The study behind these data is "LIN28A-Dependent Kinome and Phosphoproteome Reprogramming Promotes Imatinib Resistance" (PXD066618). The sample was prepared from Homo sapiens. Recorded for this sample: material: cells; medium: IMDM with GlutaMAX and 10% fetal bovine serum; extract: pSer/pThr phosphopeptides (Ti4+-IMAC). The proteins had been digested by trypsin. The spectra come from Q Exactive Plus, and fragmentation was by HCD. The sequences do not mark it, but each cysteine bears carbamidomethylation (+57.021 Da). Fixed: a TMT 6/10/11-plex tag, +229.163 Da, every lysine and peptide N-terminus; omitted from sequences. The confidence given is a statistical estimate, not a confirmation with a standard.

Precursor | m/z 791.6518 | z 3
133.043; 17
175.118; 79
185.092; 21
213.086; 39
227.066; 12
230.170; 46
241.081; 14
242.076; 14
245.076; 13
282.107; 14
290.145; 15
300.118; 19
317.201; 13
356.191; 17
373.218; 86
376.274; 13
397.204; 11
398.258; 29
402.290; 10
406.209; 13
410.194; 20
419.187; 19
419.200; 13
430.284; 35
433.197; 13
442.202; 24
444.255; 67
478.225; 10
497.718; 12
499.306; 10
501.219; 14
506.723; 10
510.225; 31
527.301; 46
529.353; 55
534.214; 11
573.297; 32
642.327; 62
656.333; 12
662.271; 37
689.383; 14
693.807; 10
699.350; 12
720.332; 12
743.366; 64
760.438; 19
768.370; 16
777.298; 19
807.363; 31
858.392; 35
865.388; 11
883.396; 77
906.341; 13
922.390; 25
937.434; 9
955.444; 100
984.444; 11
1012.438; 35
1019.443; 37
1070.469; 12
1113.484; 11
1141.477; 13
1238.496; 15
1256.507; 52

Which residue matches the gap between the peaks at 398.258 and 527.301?
The residue mass of glutamate (E) is 129.043, which matches the gap of 129.043.

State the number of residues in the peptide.
Number of residues: 19.

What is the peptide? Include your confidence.
PAEDGS[Phospho]DEEDPDSM[Oxidation]EAPTR
Est. probability: 0.90
Next best: n/a

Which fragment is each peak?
{"y1": 175.118, "int DP-28": 185.092, "int DP": 213.086, "int ED-18": 227.066, "intact tag": 230.170, "int ED": 245.076, "int PDS-18": 282.107, "int PDS": 300.118, "y3-17": 356.191, "y3": 373.218, "b2": 398.258, "y4": 444.255, "y9-64^2+": 478.225, "a3": 499.306, "y9-18^2+": 501.219, "y9^2+": 510.225, "b3": 527.301, "y5": 573.297, "b4": 642.327, "y6-64": 656.333, "b5": 699.350, "y6": 720.332, "y7-64": 743.366, "b6-98": 768.370, "y7": 807.363, "y8-64": 858.392, "b7-98": 883.396, "y8": 922.390, "y9-64": 955.444, "b8-98": 1012.438, "y9": 1019.443, "y10-64": 1070.469, "b9-98": 1141.477, "b10-98": 1256.507}

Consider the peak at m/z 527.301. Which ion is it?
m/z 527.301 is identified as b3, representing the first 3 residues (PAE), charge 1+.